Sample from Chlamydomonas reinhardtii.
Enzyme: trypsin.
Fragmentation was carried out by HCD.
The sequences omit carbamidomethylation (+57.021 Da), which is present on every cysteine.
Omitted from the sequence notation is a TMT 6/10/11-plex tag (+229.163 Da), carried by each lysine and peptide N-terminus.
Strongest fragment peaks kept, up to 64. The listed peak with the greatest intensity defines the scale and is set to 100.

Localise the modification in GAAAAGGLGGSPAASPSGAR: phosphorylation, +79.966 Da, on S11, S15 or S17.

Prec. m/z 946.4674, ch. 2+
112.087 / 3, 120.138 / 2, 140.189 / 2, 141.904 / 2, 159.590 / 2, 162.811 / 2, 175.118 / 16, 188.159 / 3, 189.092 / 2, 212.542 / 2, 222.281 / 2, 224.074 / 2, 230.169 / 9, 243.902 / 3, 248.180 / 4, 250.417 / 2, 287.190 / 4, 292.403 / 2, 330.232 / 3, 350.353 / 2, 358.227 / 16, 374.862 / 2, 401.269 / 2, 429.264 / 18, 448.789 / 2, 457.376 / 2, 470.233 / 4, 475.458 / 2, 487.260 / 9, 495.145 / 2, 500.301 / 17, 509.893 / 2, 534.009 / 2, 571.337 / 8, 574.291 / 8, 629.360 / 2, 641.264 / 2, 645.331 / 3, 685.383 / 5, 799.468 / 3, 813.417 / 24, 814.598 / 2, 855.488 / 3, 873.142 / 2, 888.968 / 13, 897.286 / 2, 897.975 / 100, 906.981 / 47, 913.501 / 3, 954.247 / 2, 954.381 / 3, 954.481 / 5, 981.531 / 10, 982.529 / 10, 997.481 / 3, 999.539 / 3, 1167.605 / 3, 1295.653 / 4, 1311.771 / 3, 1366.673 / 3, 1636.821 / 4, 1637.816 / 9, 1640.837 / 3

Assigned site S11: GAAAAGGLGGS(+79.97)PAASPSGAR. The evidence from y6 at 574.291, y7 at 645.331 and y9 at 813.417 fits S11 and not S15. The evidence from y5 at 487.260, y6 at 574.291 and y9 at 813.417 fits S11 and not S17.

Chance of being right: 99%
Fragment ions:
175.118,y1
487.260,y5
574.291,y6
645.331,y7
813.417,y9
287.190,b1
358.227,b2
429.264,b3
500.301,b4
571.337,b5
685.383,b7
855.488,b9
470.233,y5-NH3
981.531,b11-H3PO4
330.232,a2
401.269,a3
112.087,imm R-NH3
230.169,tag ion
982.529,b11-H3PO4 iso1